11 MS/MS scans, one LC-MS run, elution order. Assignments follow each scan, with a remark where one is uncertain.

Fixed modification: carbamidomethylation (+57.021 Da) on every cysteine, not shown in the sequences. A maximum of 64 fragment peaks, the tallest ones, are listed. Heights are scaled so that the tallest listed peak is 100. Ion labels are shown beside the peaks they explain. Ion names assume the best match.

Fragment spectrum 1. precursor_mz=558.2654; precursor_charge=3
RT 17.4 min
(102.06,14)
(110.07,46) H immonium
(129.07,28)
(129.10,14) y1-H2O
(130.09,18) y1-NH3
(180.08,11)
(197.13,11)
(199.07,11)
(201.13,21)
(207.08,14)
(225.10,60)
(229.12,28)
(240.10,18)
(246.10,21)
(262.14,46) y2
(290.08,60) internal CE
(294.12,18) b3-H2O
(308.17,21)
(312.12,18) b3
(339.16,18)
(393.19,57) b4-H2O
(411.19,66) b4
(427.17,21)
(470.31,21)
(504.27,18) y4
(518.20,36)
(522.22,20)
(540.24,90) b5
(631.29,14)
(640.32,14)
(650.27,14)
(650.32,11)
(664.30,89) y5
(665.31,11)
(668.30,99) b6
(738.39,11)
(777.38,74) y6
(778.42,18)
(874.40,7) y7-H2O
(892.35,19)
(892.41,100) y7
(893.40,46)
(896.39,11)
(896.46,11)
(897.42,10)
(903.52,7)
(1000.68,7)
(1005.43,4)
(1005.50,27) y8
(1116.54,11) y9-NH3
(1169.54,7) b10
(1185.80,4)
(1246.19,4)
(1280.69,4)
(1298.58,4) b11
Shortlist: {"HSSVEQIDICEIDK": "confident, 99%"}
Explained intensity: 59%
Cleavages seen: 10 of 13
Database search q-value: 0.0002
Order not fixed by the main ion series: H1-S3, D13-K14

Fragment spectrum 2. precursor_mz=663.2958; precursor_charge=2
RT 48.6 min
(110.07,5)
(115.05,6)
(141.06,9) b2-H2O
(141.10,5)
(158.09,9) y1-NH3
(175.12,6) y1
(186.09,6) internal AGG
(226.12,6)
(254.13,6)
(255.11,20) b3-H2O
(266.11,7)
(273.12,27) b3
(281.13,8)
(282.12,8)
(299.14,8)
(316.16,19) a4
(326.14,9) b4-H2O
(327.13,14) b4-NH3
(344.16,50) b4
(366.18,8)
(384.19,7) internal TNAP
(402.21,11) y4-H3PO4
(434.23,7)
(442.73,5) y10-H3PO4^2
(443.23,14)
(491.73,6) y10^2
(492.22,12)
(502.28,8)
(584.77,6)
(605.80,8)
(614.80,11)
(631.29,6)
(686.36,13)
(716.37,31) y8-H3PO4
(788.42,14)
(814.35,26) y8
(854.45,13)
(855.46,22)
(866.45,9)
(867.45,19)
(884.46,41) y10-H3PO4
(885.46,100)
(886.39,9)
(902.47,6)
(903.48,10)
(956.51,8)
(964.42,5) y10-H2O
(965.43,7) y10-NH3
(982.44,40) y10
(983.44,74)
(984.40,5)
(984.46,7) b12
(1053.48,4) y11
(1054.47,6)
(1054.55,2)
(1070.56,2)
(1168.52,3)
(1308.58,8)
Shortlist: {"GTNAPAGGTVASS[Phospho]R": "tentative, 45%", "GTNAPAGGTVAS[Phospho]SR": "tentative, 40%", "GTNAPAGGT[Phospho]VASSR": "doubtful, 5%"}
The site of the modification is ambiguous.

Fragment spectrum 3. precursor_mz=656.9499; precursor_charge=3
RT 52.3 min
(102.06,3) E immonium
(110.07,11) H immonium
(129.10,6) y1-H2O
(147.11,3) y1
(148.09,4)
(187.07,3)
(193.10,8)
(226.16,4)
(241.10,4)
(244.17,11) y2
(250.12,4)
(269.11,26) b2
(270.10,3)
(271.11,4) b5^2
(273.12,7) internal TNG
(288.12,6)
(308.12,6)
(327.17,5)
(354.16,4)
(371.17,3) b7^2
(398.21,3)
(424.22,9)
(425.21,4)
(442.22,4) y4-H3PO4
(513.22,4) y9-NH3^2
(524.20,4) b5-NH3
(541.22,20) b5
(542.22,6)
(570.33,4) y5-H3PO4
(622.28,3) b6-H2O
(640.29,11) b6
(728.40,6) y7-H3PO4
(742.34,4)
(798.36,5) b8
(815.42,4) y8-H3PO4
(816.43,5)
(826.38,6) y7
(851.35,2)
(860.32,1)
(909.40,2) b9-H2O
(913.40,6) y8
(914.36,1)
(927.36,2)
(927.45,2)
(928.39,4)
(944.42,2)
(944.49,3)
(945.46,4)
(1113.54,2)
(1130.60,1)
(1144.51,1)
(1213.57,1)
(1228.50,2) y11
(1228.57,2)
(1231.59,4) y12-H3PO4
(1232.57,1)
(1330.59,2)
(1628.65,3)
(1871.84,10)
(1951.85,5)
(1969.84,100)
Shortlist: {"HMTNGVTGEESSAKES[Phospho]PK": "fairly confident, 90%", "HMTNGVTGEESS[Phospho]AKESPK": "doubtful, 5%"}
The site of the modification is ambiguous.
Explained intensity: 41%
Cleavages seen: 9 of 17
Order not fixed by the main ion series: H1-M2, T3-G5, S12-S16

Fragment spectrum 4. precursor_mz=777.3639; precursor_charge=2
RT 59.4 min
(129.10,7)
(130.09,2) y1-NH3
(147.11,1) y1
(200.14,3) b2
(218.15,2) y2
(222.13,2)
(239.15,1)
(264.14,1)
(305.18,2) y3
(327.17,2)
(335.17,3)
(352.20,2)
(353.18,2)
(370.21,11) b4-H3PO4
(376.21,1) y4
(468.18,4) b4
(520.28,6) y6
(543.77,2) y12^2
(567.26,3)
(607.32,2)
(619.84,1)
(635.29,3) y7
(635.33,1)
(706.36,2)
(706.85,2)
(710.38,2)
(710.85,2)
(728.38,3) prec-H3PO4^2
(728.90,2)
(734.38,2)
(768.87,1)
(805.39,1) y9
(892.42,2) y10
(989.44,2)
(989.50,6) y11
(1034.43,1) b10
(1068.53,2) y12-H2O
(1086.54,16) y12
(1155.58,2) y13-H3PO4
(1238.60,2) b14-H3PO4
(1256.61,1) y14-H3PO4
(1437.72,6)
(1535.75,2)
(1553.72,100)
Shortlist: {"AKTS[Phospho]PPSAVDGSASAK": "fairly confident, 90%", "AKT[Phospho]SPPSAVDGSASAK": "doubtful, 10%"}
The site of the modification is ambiguous.
Explained intensity: 33%
Cleavages seen: 11 of 15
Order not fixed by the main ion series: A1-K2, T3-S4, A8-V9, G11-S12

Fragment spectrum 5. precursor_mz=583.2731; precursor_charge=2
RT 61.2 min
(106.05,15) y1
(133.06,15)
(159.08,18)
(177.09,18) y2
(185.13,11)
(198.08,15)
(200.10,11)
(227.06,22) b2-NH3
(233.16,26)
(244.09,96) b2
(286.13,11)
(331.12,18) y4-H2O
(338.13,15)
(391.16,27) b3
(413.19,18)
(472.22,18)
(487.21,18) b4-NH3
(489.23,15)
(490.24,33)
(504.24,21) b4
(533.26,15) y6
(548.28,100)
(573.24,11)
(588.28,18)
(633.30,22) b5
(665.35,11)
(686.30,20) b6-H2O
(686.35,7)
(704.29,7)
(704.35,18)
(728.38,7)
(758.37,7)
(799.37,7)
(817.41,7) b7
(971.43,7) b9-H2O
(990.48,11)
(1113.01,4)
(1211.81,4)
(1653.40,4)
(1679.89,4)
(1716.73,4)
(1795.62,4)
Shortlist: {"DQFIEALGDAS": "confident, 99%"}
Explained intensity: 41%
Cleavages seen: 7 of 10
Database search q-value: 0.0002
Order not fixed by the main ion series: D1-Q2, A6-L7, G8-D9

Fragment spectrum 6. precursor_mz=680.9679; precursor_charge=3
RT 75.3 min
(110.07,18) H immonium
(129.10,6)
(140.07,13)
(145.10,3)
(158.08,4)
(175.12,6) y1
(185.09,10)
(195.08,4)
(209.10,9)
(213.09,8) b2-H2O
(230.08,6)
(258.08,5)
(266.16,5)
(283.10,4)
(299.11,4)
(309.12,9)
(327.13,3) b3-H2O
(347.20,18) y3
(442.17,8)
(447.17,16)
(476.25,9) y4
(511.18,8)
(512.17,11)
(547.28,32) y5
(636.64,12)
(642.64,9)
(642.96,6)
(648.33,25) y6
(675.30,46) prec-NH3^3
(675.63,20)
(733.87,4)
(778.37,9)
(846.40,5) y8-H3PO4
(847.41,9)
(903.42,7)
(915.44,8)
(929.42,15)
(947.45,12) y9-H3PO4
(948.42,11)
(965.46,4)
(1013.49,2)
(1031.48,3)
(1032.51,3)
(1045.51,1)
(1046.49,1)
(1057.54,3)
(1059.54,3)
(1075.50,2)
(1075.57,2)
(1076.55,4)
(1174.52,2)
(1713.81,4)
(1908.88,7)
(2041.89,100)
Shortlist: {"ETNDSLAHKTS[Phospho]ETAEATR": "leaning, 65%", "ET[Phospho]NDSLAHKTSETAEATR": "doubtful, 10%", "ETNDS[Phospho]LAHKTSETAEATR": "doubtful, 5%", "ETNDSLAHKT[Phospho]SETAEATR": "doubtful, 5%"}
The site of the modification is ambiguous.

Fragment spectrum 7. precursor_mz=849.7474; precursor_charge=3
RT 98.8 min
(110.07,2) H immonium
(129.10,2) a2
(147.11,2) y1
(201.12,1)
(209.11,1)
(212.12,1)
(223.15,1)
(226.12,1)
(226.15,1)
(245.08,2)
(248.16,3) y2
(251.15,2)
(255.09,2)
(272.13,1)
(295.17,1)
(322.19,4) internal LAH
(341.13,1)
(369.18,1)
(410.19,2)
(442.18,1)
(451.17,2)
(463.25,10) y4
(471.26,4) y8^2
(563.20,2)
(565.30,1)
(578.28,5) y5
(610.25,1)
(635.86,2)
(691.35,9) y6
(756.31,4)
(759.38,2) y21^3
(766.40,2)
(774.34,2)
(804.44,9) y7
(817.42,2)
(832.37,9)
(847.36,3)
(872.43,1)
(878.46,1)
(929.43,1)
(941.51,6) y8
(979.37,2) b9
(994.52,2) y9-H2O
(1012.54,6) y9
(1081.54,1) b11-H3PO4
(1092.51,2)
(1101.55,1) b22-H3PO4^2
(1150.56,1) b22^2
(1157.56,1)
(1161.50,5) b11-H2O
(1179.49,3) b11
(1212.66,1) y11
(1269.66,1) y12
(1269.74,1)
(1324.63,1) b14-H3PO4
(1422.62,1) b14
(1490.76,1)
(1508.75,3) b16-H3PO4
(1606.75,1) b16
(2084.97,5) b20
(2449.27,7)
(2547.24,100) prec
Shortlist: {"GVDES[Phospho]PKADLSVGSLAHLIDSQTK": "fairly confident, 95%"}
Explained intensity: 74%
Cleavages seen: 14 of 23
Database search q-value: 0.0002
Order not fixed by the main ion series: G1-D3, E4-D9, L10-S11, S21-Q22

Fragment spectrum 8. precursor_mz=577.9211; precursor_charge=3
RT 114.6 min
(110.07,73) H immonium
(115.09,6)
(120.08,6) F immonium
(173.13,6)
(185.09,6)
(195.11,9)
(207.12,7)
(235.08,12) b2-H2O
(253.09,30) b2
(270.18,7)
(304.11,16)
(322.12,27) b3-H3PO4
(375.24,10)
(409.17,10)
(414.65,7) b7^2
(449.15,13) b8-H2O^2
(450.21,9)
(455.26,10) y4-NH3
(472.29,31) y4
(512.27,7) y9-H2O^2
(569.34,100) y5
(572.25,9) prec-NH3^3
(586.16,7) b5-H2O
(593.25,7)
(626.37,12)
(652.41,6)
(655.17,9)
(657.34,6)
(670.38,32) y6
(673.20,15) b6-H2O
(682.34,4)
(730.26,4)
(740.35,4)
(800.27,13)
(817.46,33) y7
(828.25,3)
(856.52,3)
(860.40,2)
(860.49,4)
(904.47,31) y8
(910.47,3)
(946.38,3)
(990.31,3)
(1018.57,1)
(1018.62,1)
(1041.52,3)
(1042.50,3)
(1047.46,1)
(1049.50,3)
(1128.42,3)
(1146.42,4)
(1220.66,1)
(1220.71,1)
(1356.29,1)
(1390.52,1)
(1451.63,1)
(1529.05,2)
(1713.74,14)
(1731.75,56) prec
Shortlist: {"HDS[Phospho]PSSHSFTPPSIR": "fairly confident, 95%"}
Explained intensity: 70%
Cleavages seen: 6 of 14
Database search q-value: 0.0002
Order not fixed by the main ion series: H1-D2, S3-H7, P12-R15

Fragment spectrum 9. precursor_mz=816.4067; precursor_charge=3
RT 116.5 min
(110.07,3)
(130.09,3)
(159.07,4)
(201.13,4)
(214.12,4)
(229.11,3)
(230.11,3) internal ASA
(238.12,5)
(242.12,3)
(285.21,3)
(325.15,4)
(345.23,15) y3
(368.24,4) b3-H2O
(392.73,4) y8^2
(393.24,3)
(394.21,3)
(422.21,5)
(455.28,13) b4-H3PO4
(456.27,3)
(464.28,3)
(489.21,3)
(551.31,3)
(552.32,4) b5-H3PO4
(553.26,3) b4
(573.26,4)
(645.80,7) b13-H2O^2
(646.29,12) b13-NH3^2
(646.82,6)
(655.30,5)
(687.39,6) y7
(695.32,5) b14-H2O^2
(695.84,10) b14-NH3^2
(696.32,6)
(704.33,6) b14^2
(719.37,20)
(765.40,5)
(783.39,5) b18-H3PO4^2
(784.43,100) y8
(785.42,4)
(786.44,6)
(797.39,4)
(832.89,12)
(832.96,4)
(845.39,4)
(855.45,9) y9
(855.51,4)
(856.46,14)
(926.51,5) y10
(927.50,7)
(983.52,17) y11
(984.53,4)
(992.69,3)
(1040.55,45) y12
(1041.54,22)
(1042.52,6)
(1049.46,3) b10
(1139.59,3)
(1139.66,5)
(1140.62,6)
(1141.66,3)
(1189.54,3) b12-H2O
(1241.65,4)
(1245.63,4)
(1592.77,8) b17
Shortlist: {"RKTS[Phospho]PGSSPASATVGGAAPGGLDAVR": "tentative, 60%", "RKTSPGSS[Phospho]PASATVGGAAPGGLDAVR": "doubtful, 10%", "RKT[Phospho]SPGSSPASATVGGAAPGGLDAVR": "doubtful, 10%"}
The site of the modification is ambiguous.

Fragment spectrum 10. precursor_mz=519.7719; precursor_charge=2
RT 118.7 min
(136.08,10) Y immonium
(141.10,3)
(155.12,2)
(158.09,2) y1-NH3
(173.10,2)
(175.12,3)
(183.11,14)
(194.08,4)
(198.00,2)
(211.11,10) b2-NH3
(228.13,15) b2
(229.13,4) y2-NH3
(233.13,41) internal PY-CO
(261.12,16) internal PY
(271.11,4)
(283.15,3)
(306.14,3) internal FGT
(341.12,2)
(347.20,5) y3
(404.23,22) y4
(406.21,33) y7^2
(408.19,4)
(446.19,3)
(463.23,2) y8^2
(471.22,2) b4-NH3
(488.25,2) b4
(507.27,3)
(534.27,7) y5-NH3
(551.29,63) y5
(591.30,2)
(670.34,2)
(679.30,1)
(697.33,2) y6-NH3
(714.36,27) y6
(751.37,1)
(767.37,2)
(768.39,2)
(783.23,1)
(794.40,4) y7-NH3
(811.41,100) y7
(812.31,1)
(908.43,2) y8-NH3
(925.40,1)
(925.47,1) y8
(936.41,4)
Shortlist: {"LNPYFGTAR": "confident, 99%"}
Explained intensity: 84%
Cleavages seen: 6 of 8
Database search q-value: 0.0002
Order not fixed by the main ion series: T7-R9

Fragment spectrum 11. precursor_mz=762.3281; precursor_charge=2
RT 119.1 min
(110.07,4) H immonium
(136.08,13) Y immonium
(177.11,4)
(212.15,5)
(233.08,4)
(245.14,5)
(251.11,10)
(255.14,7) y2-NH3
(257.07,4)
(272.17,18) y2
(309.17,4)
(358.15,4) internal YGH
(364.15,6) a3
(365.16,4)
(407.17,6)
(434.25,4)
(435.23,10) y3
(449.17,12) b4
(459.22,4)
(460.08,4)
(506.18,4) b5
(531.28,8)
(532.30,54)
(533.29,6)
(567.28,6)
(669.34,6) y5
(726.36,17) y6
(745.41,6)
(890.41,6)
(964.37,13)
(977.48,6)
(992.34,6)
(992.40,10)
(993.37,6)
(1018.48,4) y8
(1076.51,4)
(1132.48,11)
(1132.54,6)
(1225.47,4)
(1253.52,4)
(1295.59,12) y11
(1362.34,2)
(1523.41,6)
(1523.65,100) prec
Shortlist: {"[Acetyl]-ADYGGEYGHPYPR": "confident, 99%"}
Explained intensity: 49%
Cleavages seen: 7 of 12
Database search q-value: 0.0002
Order not fixed by the main ion series: A1-D2, Y3-G4, E6-Y7, H9-P10, P12-R13

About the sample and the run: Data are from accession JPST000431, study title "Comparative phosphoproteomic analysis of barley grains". The study asks how abscisic acid signalling through protein phosphorylation changes during after-ripening, when barley seed dormancy is lost. Phosphoproteomes of embryos from barley grains were compared. The sample: organism: Hordeum vulgare; material: seed embryo; extract: phosphopeptide enrichment (HAMMOC). Protein digestion was performed with trypsin. Analysis was carried out on TripleTOF 5600.